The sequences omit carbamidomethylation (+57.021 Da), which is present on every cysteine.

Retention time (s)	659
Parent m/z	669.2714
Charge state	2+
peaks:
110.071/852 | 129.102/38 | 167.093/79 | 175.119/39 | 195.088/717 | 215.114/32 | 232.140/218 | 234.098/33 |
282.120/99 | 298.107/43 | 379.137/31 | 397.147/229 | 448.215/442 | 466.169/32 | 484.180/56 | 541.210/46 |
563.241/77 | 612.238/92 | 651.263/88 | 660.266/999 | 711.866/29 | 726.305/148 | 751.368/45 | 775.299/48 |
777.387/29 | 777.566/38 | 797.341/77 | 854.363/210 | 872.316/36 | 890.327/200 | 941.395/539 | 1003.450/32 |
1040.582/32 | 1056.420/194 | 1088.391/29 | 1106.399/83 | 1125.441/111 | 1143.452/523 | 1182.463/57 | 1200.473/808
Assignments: 660.266 [parent-H2O^2+], 110.071 [imm. H], 1200.473 [y12], 195.088 [b2], 941.395 [y9], 1143.452 [y11], 448.215 [y4], 397.147 [b4], 232.140 [y2], 854.363 [y8], 890.327 [b9], 1056.420 [y10], 726.305 [y6], 1125.441 [y11-H2O], 282.120 [b3], 612.238 [b7], 1106.399 [b11], 167.093 [a2], 563.241 [y5], 797.341 [y7], 1182.463 [y12-H2O], 484.180 [b5], 775.299 [b8], 175.119 [y1], 872.316 [b9-H2O], 215.114 [y2-NH3], 466.169 [b5-H2O], 379.137 [b4-H2O], 1088.391 [b11-H2O]
Candidates:
1) HGSDSGAYDSEGR (firm, 99%)
Theoretical neutral mass: 1336.5280 Da

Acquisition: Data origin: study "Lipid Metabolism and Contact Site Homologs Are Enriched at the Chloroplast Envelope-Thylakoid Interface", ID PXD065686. The sample was sourced from Lathyrus oleraceus. The sample: material: chloroplast membrane fraction; extract: sucrose gradient membrane fraction, in-gel tryptic digest. The digesting enzyme was trypsin. The instrument in this experiment was Orbitrap Eclipse.